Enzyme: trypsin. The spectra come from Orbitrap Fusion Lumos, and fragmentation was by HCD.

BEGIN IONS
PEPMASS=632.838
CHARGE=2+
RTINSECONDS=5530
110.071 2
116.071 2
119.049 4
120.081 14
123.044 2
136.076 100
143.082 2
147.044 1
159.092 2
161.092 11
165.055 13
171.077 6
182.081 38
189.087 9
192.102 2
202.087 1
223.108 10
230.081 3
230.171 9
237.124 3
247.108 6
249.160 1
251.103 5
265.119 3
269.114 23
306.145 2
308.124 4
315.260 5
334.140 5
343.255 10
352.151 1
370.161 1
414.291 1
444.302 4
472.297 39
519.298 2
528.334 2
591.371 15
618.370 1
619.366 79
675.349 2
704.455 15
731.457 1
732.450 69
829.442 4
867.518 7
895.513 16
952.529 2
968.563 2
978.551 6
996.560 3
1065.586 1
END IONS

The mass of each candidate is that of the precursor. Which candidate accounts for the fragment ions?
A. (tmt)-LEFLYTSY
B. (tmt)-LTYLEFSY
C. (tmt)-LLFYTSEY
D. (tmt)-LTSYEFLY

The peptide is (tmt)-LEFLYTSY (A). Matched b and y ion counts: 9 for A, 5 for B, 3 for C and 3 for D.

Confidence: 0.99
Peak identities: {"y1": 182.08, "y2": 269.11, "y3": 370.16, "b1": 343.26, "b2": 472.30, "b3": 619.37, "b4": 732.45, "b5": 895.51, "b6": 996.56, "y2-H2O": 251.10, "y3-H2O": 352.15, "b6-H2O": 978.55, "b7-H2O": 1065.59, "a1": 315.26, "a2": 444.30, "a3": 591.37, "a4": 704.46, "a5": 867.52, "a6": 968.56, "int. TS-CO": 161.09, "int. TS-H2O": 171.08, "int. TS": 189.09, "int. YT-CO": 237.12, "int. YT-H2O": 247.11, "int. YT": 265.12, "immonium F": 120.08, "immonium Y": 136.08, "intact tag": 230.17}